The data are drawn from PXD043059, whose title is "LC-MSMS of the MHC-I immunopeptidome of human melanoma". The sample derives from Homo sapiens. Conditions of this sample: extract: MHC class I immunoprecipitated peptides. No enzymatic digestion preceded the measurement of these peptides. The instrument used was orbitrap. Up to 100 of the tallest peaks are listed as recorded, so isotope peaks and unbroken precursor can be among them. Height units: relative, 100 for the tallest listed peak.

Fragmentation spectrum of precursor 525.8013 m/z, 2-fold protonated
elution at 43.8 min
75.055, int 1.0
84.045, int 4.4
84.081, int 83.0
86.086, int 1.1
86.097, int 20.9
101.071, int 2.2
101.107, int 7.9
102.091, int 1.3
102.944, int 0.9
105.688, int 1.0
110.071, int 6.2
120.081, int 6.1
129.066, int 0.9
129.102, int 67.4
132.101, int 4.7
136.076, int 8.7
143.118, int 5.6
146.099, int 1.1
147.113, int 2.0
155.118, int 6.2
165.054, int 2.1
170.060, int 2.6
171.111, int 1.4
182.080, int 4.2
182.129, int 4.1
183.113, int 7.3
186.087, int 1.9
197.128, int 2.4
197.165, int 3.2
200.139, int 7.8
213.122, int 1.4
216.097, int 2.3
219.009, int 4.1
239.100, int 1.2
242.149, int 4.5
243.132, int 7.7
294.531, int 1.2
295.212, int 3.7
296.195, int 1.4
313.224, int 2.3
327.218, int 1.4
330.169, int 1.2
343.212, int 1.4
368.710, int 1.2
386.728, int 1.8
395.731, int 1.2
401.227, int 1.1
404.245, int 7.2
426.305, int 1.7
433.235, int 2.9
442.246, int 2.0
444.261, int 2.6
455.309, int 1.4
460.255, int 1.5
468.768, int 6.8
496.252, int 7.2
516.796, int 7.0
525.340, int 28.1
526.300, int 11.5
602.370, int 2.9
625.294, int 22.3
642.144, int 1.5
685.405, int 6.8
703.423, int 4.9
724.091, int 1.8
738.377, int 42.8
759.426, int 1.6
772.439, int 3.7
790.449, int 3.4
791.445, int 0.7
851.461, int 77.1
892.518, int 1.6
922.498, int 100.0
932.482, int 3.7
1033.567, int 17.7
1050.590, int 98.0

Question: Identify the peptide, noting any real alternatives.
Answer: KALLERTGY
Assignment confidence: almost certain

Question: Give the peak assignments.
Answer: 922.50 y8; 1050.59 precursor; 84.08 imm K-NH3; 851.46 y7; 738.38 y6; 625.29 y5; 86.10 imm L/I; 136.08 imm Y; 101.11 a1; 200.14 b2; 243.13 int. LE; 183.11 b2-NH3; 496.25 y4; 516.80 precursor-H2O++; 84.05 imm E-H2O; 182.08 y1; 182.13 b2-H2O; 295.21 b3-H2O; 313.22 b3; 426.31 b4; 296.20 b3-NH3; 239.10 y2

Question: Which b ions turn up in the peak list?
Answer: b2, b3 and b4.

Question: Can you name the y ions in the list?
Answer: y1, y2, y4, y5, y6, y7 and y8.

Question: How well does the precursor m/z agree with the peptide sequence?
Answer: Calculated m/z: 525.8007; error: +1.0 ppm.